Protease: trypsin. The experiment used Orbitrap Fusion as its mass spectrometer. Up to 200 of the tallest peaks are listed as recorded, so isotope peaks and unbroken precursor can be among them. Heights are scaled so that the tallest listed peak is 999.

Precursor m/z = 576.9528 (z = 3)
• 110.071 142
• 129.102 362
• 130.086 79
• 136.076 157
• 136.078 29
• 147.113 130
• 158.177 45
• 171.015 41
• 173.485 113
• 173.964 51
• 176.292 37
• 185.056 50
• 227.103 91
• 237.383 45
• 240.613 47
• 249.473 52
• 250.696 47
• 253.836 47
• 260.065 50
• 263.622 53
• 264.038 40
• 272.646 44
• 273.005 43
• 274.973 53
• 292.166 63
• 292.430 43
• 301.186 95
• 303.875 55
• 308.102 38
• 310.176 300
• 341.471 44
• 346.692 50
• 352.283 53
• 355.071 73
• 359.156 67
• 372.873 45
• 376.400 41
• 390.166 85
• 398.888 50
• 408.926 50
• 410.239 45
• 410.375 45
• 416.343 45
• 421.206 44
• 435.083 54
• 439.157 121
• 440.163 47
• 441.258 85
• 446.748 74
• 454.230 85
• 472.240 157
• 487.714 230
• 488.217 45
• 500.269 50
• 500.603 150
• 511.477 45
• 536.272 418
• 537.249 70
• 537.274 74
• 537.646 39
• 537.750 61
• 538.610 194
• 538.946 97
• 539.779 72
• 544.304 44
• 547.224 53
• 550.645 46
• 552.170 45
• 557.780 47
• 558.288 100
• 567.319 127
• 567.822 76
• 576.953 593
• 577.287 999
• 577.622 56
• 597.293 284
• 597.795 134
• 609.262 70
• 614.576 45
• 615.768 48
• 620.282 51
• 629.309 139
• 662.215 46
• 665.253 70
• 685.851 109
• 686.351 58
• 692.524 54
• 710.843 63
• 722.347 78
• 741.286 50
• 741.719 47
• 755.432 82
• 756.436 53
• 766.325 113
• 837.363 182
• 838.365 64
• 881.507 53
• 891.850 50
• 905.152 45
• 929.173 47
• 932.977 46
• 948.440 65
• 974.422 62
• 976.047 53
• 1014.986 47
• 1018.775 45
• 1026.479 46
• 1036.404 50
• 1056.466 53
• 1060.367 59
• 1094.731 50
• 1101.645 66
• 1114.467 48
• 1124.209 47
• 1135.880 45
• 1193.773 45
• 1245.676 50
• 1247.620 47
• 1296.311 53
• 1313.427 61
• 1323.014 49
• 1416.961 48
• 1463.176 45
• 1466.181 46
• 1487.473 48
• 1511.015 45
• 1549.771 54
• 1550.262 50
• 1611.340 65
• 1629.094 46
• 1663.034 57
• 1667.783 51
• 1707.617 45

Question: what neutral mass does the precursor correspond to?
In daltons, 1727.837, from (m/z − 1.00728) × 3.

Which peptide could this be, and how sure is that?
* DDKLIAVHADDPEYK	0.99

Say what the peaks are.
m/z 147.113: y_1
m/z 310.176: y_2
m/z 536.272: y_4
m/z 766.325: y_6
m/z 837.363: y_7
m/z 974.422: y_8
m/z 487.714: y_8^2
m/z 537.249: y_9^2
m/z 629.309: y_11^2
m/z 685.851: y_12^2
m/z 500.269: y_13^3
m/z 538.610: y_14^3
m/z 359.156: b_3
m/z 472.240: b_4
m/z 755.432: b_7
m/z 446.748: b_8^2
m/z 539.779: b_10^2
m/z 597.293: b_11^2
m/z 129.102: y_1-18
m/z 130.086: y_1-17
m/z 292.166: y_2-18
m/z 421.206: y_3-18
m/z 1056.466: y_9-17
m/z 454.230: b_4-18
m/z 567.319: b_5-18
m/z 576.953: precursor^3
m/z 390.166: internal PEY
m/z 439.157: internal HADD
m/z 110.071: imm(H)
m/z 136.076: imm(Y)
m/z 440.163: internal HADD iso1
m/z 488.217: y_8^2 iso1
m/z 537.274: y_4 iso1
m/z 537.750: y_9^2 iso1
m/z 538.946: y_14^3 iso1
m/z 577.287: precursor^3 iso1
m/z 577.622: precursor^3 iso2
m/z 597.795: b_11^2 iso1
m/z 686.351: y_12^2 iso1
m/z 756.436: b_7 iso1
m/z 838.365: y_7 iso1